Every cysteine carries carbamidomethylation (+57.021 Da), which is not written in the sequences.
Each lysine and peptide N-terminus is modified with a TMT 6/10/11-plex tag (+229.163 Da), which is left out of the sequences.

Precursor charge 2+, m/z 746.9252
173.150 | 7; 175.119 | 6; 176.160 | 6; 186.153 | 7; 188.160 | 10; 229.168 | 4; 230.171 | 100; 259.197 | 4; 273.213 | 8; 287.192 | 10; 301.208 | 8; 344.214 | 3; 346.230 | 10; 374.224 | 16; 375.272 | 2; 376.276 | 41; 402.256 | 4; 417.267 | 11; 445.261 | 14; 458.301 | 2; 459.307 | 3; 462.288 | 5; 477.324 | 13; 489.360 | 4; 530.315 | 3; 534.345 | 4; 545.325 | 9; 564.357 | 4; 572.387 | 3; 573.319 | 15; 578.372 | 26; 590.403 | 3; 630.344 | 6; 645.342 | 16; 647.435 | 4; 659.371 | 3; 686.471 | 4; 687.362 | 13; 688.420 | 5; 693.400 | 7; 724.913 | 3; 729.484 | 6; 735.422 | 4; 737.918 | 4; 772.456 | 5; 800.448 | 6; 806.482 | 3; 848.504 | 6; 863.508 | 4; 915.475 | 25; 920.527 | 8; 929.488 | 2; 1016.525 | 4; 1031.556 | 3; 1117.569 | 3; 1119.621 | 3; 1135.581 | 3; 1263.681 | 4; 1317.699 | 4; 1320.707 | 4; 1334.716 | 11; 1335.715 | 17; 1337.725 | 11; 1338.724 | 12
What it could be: {"GSAQGGLDTTK": "secure"}
Calculated monoisotopic mass: 1491.8299 Da
Bond coverage: 10 of 10
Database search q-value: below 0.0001
Protein: Perilipin-4 (Plin4, O88492)
Species: Mus musculus
Observed mass: 1491.836 Da
Peak annotations: 230.171 (whole tag) | 259.197 (a1) | 287.192 (b1) | 346.230 (a2) | 374.224 (b2) | 376.276 (y1) | 417.267 (a3) | 445.261 (b3) | 477.324 (y2) | 545.325 (a4) | 573.319 (b4) | 578.372 (y3) | 630.344 (b5) | 659.371 (a6) | 687.362 (b6) | 693.400 (y4) | 737.918 (precursor-18^2) | 772.456 (a7) | 800.448 (b7) | 806.482 (y5) | 863.508 (y6) | 915.475 (b8) | 920.527 (y7) | 1016.525 (b9) | 1031.556 (y8-17) | 1117.569 (b10) | 1119.621 (y9)

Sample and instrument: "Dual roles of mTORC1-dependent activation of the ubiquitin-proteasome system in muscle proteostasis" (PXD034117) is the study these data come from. Sample from Mus musculus. The sample: material: skeletal muscle. Digest: trypsin. What were the spectra measured on? Q Exactive HF.